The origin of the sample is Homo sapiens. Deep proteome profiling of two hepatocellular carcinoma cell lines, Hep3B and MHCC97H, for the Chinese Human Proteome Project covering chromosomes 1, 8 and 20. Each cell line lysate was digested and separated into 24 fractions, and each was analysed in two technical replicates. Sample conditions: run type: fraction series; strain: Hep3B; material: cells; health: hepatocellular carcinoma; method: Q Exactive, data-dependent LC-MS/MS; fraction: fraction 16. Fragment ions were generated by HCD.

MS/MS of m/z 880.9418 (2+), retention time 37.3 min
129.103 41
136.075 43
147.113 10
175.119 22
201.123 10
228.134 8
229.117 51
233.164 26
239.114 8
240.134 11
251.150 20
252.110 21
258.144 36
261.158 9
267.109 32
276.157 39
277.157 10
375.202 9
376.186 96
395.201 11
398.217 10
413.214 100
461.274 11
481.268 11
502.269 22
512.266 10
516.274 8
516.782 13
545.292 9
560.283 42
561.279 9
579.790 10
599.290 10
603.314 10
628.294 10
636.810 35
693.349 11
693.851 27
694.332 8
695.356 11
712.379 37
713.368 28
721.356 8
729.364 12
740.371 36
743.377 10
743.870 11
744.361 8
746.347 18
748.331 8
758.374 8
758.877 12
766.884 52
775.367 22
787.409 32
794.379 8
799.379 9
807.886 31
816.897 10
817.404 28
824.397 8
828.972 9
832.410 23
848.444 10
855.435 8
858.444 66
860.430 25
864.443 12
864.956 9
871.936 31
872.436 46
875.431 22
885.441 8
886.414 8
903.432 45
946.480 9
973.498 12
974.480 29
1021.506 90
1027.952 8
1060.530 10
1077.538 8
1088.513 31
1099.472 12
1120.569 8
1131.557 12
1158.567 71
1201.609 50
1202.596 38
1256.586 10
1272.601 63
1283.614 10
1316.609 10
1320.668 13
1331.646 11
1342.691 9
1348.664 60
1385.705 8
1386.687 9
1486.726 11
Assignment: LDFINHYANLFHEK (99%)
Mods: none
Elemental formula: C83H117N21O22
Bonds covered: 13 of 13
Organism: Homo sapiens
Stretches of unproven order: none
Peak annotations:
  129.10 y1-H2O
  136.08 imm. Y
  147.11 y1
  201.12 a2
  228.13 internal IN
  229.12 b2
  233.16 internal FI-CO
  239.11 internal HE-CO
  252.11 internal NH
  258.14 y2-H2O
  261.16 internal FI
  267.11 internal HE
  276.16 y2
  375.20 internal FIN
  376.19 b3
  395.20 y3-H2O
  398.22 internal LFH
  413.21 y3
  560.28 y4
  579.79 y9²⁺
  603.31 b5
  628.29 y10-NH3²⁺
  636.81 y10²⁺
  693.35 y11²⁺
  712.38 a6
  740.37 b6
  758.37 y12-NH3²⁺
  758.88 y12-NH3²⁺ isotope
  766.88 y12²⁺
  787.41 y6
  799.38 b13-NH3²⁺
  807.89 b13²⁺
  824.40 y13²⁺
  858.44 y7
  871.94 p-H2O²⁺
  872.44 p-NH3²⁺
  886.41 b7-NH3
  903.43 b7
  946.48 a8
  974.48 b8
  1021.51 y8
  1088.51 b9
  1158.57 y9
  1201.61 b10
  1272.60 y10
  1320.67 a11
  1331.65 b11-NH3
  1348.66 b11
  1385.71 y11